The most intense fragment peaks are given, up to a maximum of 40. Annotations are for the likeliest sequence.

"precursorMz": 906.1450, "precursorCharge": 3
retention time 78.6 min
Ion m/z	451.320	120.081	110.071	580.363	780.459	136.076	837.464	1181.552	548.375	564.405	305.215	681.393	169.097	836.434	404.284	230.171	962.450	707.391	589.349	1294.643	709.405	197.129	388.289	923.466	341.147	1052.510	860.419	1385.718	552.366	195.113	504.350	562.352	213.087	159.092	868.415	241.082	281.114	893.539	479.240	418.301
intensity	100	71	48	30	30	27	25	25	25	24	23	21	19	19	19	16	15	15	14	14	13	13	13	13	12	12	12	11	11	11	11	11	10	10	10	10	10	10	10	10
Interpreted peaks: y1 +K(+304.21) 451.320 | y2 +L 564.405 | b3 +(+304.21)-TFQ 681.393 | b4 +V 780.459 | b5 +L 893.539 | imm(F) 120.081 | imm(Y) 136.076 | cleaved tag 305.215
Best hit: (+304.21)-TFQVLGNLYSEGDC(+57.02)TYLK(+304.21)
Est. probability: 90%
Modified residues: a TMTpro tag on the N-terminus, carbamidomethylation on C14 and a TMTpro tag on K18 | Elemental formula: C110[13C]14H192N24[15N]4O37S | Monoisotopic mass: 2715.4075 Da | Precursor mass error: +2.1 ppm | Matched intensity: 38% | Backbone bonds with an ion: 5 of 17 | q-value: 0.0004 | From protein: Methylcrotonoyl-CoA carboxylase subunit alpha, mitochondrial (MCCC1, Q96RQ3) | Residues: 582-599 | Measured neutral mass: 2715.413 Da | Order not shown by the fragments: T1-Q3, G6-Y16

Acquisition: The biological material was derived from Homo sapiens. Sample conditions: strain: HEC-50B; material: cells; time: 12 days culture; extract: phosphopeptides (Fe-NTA enrichment); mixed conditions: wild type and MAPK14 knockout, 2D monolayer and 3D spheroid; fraction: 2. Enzymatic digestion was performed using trypsin. The mass spectrometer used was Orbitrap Exploris 480, with HCD as the fragmentation method.